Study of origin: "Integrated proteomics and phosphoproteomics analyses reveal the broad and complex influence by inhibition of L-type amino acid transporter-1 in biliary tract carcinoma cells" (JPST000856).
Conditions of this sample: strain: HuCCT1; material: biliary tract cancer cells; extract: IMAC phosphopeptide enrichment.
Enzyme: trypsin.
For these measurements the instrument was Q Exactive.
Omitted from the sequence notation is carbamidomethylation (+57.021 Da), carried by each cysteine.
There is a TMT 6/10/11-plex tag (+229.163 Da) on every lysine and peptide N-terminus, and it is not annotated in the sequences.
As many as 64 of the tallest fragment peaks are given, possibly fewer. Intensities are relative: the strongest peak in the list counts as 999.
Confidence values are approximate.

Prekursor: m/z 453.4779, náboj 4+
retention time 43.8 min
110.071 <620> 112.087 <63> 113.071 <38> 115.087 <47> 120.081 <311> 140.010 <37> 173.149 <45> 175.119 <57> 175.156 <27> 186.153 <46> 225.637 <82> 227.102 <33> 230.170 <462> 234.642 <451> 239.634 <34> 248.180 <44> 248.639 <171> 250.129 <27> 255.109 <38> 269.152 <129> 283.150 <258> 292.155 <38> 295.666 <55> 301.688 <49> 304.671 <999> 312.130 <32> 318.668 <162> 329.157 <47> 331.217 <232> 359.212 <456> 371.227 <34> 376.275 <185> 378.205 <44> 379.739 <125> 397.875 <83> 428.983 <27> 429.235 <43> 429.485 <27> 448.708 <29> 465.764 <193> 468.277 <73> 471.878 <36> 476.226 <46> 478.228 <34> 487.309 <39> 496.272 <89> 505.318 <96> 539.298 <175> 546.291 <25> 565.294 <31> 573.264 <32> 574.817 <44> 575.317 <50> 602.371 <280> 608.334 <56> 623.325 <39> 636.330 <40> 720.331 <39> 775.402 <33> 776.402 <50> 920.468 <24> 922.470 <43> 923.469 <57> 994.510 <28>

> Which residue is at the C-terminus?
Lysine [K].

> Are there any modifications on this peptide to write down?
Yes. Mods: phosphorylation on S3.

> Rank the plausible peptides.
EHS[+79.9663]AFGDRPEK
Probability correct: 99%

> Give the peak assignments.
{"y1": 376.275, "y2": 505.318, "y3": 602.371, "y3++": 301.688, "y4++": 379.739, "y6++": 465.764, "y7++": 539.298, "y8++": 574.817, "b1": 359.212, "b2": 496.272, "b2++": 248.639, "y2-H2O": 487.309, "y4-NH3++": 371.227, "b2-H2O++": 239.634, "b3-H3PO4": 565.294, "b3-H3PO4++": 283.150, "b4-H3PO4": 636.330, "b4-H3PO4++": 318.668, "b7-H3PO4++": 478.228, "a1": 331.217, "a2": 468.277, "precursor-H3PO4++++": 428.983, "internal PE": 227.102, "internal GDR": 329.157, "internal FGDR": 476.226, "imm(H)": 110.071, "imm(R-NH3)": 112.087, "imm(F)": 120.081, "cleaved tag": 230.170, "precursor-H3PO4++++ isotope": 429.235, "precursor-H3PO4++++ 2nd isotope": 429.485, "y8++ isotope": 575.317}

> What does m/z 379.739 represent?
Peak at m/z 379.739, assigned y4++: the last 4 residues (RPEK), charge 2+.

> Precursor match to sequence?
The theoretical m/z is 453.4777, which gives an error of +0.5 ppm.

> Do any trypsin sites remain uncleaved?
It has none.

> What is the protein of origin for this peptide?
Protein transport protein Sec16A (SEC16A, O15027), residues 1303 to 1313.